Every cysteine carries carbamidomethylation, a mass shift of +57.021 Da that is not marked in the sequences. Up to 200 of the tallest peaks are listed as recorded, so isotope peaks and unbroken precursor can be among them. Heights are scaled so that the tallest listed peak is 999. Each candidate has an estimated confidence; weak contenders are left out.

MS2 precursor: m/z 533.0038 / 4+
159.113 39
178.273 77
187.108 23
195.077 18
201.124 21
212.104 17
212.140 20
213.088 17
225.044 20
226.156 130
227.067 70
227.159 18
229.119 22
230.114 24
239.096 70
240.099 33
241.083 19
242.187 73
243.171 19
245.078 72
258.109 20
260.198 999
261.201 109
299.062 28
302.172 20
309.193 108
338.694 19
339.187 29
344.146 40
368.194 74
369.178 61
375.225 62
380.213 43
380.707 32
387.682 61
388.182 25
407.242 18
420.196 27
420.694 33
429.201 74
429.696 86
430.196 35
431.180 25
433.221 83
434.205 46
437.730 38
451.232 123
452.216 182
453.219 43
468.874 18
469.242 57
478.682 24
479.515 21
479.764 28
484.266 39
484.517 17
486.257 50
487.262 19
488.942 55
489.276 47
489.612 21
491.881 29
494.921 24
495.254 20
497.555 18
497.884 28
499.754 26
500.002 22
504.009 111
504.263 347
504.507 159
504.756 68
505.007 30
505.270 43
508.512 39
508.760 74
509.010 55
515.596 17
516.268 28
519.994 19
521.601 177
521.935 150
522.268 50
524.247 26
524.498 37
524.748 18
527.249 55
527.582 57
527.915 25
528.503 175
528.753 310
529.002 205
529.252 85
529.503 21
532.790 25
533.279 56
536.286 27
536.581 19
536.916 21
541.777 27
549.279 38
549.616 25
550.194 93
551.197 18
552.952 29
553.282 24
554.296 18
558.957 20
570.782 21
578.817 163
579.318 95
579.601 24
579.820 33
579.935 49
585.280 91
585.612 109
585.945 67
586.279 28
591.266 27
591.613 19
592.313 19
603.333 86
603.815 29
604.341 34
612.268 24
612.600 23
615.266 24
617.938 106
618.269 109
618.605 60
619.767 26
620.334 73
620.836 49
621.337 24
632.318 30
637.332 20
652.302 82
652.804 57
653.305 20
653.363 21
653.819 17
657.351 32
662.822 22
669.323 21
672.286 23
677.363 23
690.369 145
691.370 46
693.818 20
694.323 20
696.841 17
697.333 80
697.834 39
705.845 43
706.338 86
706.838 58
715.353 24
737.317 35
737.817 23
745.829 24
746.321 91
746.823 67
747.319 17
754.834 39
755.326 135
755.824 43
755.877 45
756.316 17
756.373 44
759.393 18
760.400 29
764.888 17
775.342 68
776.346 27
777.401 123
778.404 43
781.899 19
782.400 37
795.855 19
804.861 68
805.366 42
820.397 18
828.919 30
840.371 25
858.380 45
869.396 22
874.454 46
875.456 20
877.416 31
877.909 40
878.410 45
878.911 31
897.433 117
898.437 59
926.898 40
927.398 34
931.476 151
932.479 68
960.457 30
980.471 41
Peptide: QEKT[Phospho]PKT[Phospho]PKGPSSVEDIK
Reliability: 99%
Theoretical neutral mass: 2127.9854 Da | Precursor error: +0.3 ppm | Intensity explained: 53% | Precursor neutral mass: 2127.986 Da | Order not shown by the fragments: Q1-E2, K3-T4, P5-K6, P8-K9, I17-K18
Interpreted peaks:
159.113 → int SV-CO
187.108 → int SV
201.124 → int VE-CO
226.156 → int PK
227.067 → int ED-H2O
227.159 → int PK 13C
229.119 → int VE
230.114 → a2
241.083 → b2-NH3
242.187 → y2-H2O
243.171 → y2-NH3
245.078 → int ED
258.109 → b2
260.198 → y2
261.201 → y2 13C
302.172 → y5++
344.146 → int VED
368.194 → b3-H2O
369.178 → b3-NH3
375.225 → y3
387.682 → b6-H2O++
388.182 → b6-H2O++ 13C
431.180 → int SVED
437.730 → y8++
469.242 → b4-H3PO4
478.682 → b7-NH3++
486.257 → y4-H2O
487.262 → y4-H2O 13C
504.263 → y4
508.512 → prec-H3PO4++++
508.760 → prec-H3PO4++++ 13C
509.010 → prec-H3PO4++++ 13C2
521.601 → y14+++
521.935 → y14+++ 13C
522.268 → y14+++ 13C2
528.503 → prec-H2O++++
528.753 → prec-NH3++++
529.002 → prec-NH3++++ 13C
529.252 → prec-NH3++++ 13C2
529.503 → prec-NH3++++ 13C3
550.194 → b4-NH3
551.197 → b4-NH3 13C
554.296 → int PKGPSS
578.817 → y11++
579.318 → y11++ 13C
579.820 → y11++ 13C2
603.333 → y5
604.341 → y5 13C
615.266 → int PSSVED
619.767 → b10-NH3++
620.334 → y12-H3PO4++
620.836 → y12-H3PO4++ 13C
621.337 → y12-H3PO4++ 13C2
632.318 → int PKT[Phospho]PK
669.323 → y12++
690.369 → y6
691.370 → y6 13C
754.834 → b13-H2O++
755.326 → b13-NH3++
755.824 → b13-NH3++ 13C
756.316 → b13-NH3++ 13C2
759.393 → y7-H2O
775.342 → b6-NH3
776.346 → b6-NH3 13C
777.401 → y7
778.404 → y7 13C
781.899 → y14++
804.861 → b14-NH3++
805.366 → b14-NH3++ 13C
874.454 → y8
875.456 → y8 13C
926.898 → b16-NH3++
927.398 → b16-NH3++ 13C
931.476 → y9
932.479 → y9 13C

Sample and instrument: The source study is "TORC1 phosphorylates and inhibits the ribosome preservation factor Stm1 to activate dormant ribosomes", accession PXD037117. The study's record names Saccharomyces cerevisiae and Homo sapiens. Recorded for this sample: extract: phosphopeptides (Fe(III)-IMAC enrichment). Acquired on Orbitrap Fusion Lumos.